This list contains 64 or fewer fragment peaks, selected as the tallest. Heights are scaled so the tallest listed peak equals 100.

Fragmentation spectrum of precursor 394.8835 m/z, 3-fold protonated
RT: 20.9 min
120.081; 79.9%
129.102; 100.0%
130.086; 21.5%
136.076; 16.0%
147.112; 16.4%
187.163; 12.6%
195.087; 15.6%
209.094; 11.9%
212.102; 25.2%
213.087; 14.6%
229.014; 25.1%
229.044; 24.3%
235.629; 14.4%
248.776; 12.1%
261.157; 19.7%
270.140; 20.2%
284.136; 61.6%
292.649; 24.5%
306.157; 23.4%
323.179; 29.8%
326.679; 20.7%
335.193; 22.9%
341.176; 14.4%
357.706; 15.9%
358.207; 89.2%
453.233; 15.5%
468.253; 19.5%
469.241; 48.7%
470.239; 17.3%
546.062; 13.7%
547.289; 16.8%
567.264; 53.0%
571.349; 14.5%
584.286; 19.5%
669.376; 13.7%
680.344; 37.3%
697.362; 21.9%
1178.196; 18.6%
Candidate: KGHFNIQPNK
Match confidence: 99%
PTMs: none
Formula: C53H83N17O14
Precursor error: -1.6 ppm
Intensity explained: 70%
Protein match: NADH-cytochrome b5 reductase 1 (CYB5R1, Q9UHQ9)
Location: 158-167
Residues whose order the peaks leave open: K1-H3, I6-Q7
Marked peaks:
mz,ion
120.081,F immonium
129.102,y1-H2O
130.086,y1-NH3
147.112,y1
195.087,int(GH)
212.102,int(PN)
235.629,b4++
261.157,y2
284.136,b5-NH3++
292.649,b5++
306.157,b3-NH3
323.179,b3
341.176,y3-NH3
358.207,y3
453.233,b4-NH3
468.253,y4-H2O
469.241,y4-NH3
567.264,b5-NH3
584.286,b5
680.344,b6-NH3

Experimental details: The sample analysed here came from Homo sapiens. Conditions of this sample: material: frontal cortex; clinical group: Alzheimer's disease. Proteolysis: Lys-N. Instrument: Orbitrap Eclipse; fragmentation: HCD.